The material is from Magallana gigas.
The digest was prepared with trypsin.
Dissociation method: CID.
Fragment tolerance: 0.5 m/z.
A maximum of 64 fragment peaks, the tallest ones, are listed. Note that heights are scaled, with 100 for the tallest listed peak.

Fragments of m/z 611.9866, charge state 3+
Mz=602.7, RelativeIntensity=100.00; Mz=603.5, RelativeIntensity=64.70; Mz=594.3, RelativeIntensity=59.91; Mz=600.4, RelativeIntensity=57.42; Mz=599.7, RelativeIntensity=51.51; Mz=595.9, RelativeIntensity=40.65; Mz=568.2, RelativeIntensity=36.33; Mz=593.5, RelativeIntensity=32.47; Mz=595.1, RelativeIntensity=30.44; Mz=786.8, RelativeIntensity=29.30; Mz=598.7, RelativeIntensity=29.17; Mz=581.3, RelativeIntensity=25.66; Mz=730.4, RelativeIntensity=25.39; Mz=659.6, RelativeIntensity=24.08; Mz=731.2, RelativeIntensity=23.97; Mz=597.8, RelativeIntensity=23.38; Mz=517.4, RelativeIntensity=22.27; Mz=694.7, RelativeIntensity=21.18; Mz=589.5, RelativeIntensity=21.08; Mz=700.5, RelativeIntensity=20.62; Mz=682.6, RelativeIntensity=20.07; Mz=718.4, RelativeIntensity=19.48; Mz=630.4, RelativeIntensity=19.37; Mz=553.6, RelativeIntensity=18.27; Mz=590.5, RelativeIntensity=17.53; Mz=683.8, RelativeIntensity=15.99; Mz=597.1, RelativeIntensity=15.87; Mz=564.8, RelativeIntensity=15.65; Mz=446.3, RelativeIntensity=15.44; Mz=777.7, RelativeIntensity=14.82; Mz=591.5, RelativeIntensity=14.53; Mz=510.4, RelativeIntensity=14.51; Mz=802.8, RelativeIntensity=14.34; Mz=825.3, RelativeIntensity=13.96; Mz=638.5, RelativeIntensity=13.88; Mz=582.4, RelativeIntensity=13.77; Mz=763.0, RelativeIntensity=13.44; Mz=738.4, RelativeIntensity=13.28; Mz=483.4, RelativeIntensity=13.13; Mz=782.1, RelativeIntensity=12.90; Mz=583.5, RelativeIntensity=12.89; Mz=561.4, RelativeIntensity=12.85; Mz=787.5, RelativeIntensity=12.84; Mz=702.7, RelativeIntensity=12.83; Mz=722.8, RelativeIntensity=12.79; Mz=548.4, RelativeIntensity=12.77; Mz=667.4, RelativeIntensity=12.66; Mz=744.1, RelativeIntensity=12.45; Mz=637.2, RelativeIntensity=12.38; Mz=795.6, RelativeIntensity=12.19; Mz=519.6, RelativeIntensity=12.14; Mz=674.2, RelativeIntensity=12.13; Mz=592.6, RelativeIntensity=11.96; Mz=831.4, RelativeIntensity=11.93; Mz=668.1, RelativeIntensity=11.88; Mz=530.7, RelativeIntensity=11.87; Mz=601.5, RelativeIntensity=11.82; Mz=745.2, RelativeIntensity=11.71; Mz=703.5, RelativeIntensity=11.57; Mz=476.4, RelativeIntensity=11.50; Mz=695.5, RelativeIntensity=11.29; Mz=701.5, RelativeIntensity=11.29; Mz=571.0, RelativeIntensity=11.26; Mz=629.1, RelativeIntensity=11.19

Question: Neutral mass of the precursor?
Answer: The value is 1832.938 Da, the product of (m/z − 1.00728) and 3.

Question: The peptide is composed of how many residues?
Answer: Peptide length = 18 residues.

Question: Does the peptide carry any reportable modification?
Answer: No reportable modification.

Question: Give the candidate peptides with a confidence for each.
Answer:
- ASLSAAQADFNQLAALDK: 0.99

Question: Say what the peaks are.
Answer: 446.3 y4, 510.4 y9(2+), 517.4 y5, 568.2 y10(2+), 602.7 b12(2+), 630.4 y6, 659.6 b13(2+), 667.4 y12(2+), 700.5 b8, 701.5 b8 M+1, 782.1 y15(2+)